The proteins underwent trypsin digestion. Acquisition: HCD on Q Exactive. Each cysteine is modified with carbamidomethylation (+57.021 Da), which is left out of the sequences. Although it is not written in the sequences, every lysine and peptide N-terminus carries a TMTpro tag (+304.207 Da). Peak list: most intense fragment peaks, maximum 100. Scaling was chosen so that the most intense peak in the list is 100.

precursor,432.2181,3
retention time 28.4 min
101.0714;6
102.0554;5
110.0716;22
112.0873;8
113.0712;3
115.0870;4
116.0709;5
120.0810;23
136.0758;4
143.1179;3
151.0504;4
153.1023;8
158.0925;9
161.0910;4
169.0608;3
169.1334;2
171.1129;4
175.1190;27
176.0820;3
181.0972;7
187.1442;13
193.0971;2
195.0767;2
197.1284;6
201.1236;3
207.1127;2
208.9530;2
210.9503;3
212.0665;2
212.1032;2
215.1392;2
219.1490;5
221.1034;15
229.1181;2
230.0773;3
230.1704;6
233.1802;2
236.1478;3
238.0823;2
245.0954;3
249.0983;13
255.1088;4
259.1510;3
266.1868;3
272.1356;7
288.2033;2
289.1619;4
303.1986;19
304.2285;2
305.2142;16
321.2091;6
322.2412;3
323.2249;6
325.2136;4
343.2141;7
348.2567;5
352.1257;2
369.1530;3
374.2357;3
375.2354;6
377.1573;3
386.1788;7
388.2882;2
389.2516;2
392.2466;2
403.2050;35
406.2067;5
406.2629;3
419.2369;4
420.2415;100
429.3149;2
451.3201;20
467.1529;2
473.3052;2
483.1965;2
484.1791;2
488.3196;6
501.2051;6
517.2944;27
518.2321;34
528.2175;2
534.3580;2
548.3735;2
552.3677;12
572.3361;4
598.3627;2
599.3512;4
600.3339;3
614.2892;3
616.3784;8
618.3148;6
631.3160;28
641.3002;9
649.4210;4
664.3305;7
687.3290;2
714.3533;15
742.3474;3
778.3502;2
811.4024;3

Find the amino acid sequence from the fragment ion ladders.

Precursor m/z 432.2181, charge 3+, neutral mass 1293.632 Da.

From the C-terminus, the y series, with water plus one proton (19.018) as its origin:
y1 175.1190: +156.1012 = R
y2 289.1619: +114.0429 = N
y3 403.2050: +114.0431 = N
y4 518.2321: +115.0271 = D
y5 631.3160: +113.0839 = L/I
y6 778.3502: +147.0342 = M(+15.99)
From: last y ion; to: whole peptide (MH+); difference: 516.29 = a gap that may be D + P, after taking off the terminal +304.21 (this step gives no order)

b series read N-terminus first; origin at a proton (1.007):
b1 420.2415: +419.2342 = D with the terminal +304.21
b2 517.2944: +97.0529 = P
b3 664.3305: +147.0361 = M(+15.99)

The match is the peptide DPM[Oxidation]IDNNR. Its calculated mass is 1293.631 Da. The masses do not tell L from I, so that choice is not read from the ladders.

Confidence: almost certain, 99%
Peak assignments: [(112.0873, "Imm-R-NH3"), (158.0925, "y1-NH3"), (175.1190, "y1"), (201.1236, "int(ID-CO)"), (229.1181, "int(ID)"), (230.0773, "int(DN)"), (245.0954, "int(PM[Oxidation])"), (272.1356, "y2-NH3"), (289.1619, "y2"), (305.2142, "cleaved tag"), (386.1788, "y3-NH3"), (392.2466, "a1"), (403.2050, "y3"), (420.2415, "b1"), (501.2051, "y4-NH3"), (517.2944, "b2"), (518.2321, "y4"), (600.3339, "b3-CH4SO"), (614.2892, "y5-NH3"), (631.3160, "y5"), (664.3305, "b3"), (714.3533, "y6-CH4SO"), (778.3502, "y6"), (811.4024, "y7-CH4SO")]